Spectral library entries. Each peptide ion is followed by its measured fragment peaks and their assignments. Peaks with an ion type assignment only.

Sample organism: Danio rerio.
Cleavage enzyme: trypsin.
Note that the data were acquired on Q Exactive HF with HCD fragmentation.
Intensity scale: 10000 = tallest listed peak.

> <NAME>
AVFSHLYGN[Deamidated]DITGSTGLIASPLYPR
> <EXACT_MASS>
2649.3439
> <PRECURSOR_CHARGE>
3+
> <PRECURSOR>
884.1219
#1 mass=110.07, height=1907 imm. H
#2 mass=120.08, height=6104 imm. F
#3 mass=136.08, height=7106 imm. Y
#4 mass=175.12, height=2526 y1
#5 mass=272.17, height=3138 y2
#6 mass=645.38, height=5584 y5
#7 mass=655.35, height=1819 b6
#8 mass=732.41, height=6432 y6
#9 mass=786.42, height=1766 y7-NH3
#10 mass=803.44, height=10000 y7
#11 mass=818.42, height=1870 b7
#12 mass=875.44, height=3400 b8
#13 mass=916.53, height=6480 y8
#14 mass=1086.63, height=2611 y10
#15 mass=1105.49, height=3069 b10
#16 mass=1218.59, height=2095 b11
END
Confidence: fairly high, 95%

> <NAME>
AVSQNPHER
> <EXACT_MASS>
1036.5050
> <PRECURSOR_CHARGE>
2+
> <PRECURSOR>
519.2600
#1 mass=110.07, height=548 imm. H
#2 mass=143.12, height=8637 a2
#3 mass=171.11, height=4504 b2
#4 mass=175.12, height=2109 y1
#5 mass=216.10, height=2613 internal-SQ
#6 mass=235.12, height=356 internal-PH
#7 mass=258.14, height=1087 b3
#8 mass=304.16, height=1047 y2
#9 mass=330.14, height=588 internal-SQN
#10 mass=382.18, height=949 y6-NH3++
#11 mass=425.70, height=379 y7-NH3++
#12 mass=434.21, height=2321 y7++
#13 mass=441.22, height=710 y3
#14 mass=483.74, height=460 y8++
#15 mass=521.25, height=401 y4-NH3
#16 mass=538.28, height=7053 y4
#17 mass=652.32, height=4830 y5
#18 mass=763.35, height=558 y6-NH3
#19 mass=780.38, height=1461 y6
#20 mass=850.39, height=1017 y7-NH3
#21 mass=867.41, height=10000 y7
END
Confidence: high, 99%

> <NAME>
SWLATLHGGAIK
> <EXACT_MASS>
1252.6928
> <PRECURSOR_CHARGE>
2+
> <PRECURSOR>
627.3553
#1 mass=110.07, height=6216 imm. H
#2 mass=129.10, height=4746 y1-H2O
#3 mass=130.09, height=2196 y1-NH3
#4 mass=147.11, height=2751 y1
#5 mass=159.09, height=1013 imm. W
#6 mass=246.12, height=5283 a2
#7 mass=274.12, height=10000 b2
#8 mass=423.24, height=817 internal-ATLH
#9 mass=445.28, height=1968 y5
#10 mass=472.25, height=961 internal-WLAT
#11 mass=490.80, height=1389 y10++
#12 mass=582.34, height=1621 y6
#13 mass=695.42, height=1251 y7
#14 mass=796.47, height=2898 y8
#15 mass=849.50, height=1160 y9-H2O
#16 mass=867.51, height=6211 y9
#17 mass=980.59, height=5435 y10
END
Confidence: high, 99%